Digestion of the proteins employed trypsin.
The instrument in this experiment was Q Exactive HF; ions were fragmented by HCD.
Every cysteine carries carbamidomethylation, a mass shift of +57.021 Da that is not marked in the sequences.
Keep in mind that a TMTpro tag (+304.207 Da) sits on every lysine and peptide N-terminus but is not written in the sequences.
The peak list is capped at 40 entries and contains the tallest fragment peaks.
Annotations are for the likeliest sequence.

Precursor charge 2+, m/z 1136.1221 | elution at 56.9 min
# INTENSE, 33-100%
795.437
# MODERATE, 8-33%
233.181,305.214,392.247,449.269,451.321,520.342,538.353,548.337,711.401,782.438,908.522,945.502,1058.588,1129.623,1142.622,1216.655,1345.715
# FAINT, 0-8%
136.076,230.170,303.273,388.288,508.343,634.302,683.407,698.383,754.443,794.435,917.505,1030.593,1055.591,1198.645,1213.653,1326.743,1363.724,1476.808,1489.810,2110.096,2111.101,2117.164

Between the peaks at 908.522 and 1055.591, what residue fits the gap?
The gap is 147.069, which matches phenylalanine (F), residue mass 147.068.

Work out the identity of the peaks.
mz,ion
451.321,y(1)+ +K
538.353,y(2)+ +S
698.383,y(3)+ +C
795.437,y(4)+ +P
908.522,y(5)+ +L
1055.591,y(6)+ +F
1142.622,y(7)+ +S
1213.653,y(8)+ +A
1326.743,y(9)+ +L
1489.810,y(10)+ +Y
392.247,b(1)+ +S
449.269,b(2)+ +G
548.337,b(3)+ +V
711.401,b(4)+ +Y
782.438,b(5)+ +A
945.502,b(6)+ +Y
1058.588,b(7)+ +L
1129.623,b(8)+ +A
1216.655,b(9)+ +S
1363.724,b(10)+ +F
1476.808,b(11)+ +L
1198.645,b(9)-H2O+
1345.715,b(10)-H2O+
520.342,a(3)+
683.407,a(4)+
754.443,a(5)+
917.505,a(6)+
1030.593,a(7)+
136.076,imm. Y
305.214,whole tag

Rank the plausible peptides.
* SGVYAYLASFLPCSK, 0.99

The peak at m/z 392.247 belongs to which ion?
m/z 392.247 is labelled b(1)+, which refers to the first residue (S), charge 1+.

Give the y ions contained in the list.
y1, y2, y3, y4, y5, y6, y7, y8, y9 and y10.

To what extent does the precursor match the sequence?
The computed m/z is 1136.1206; the error is therefore +1.3 ppm.

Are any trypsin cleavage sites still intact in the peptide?
There are none.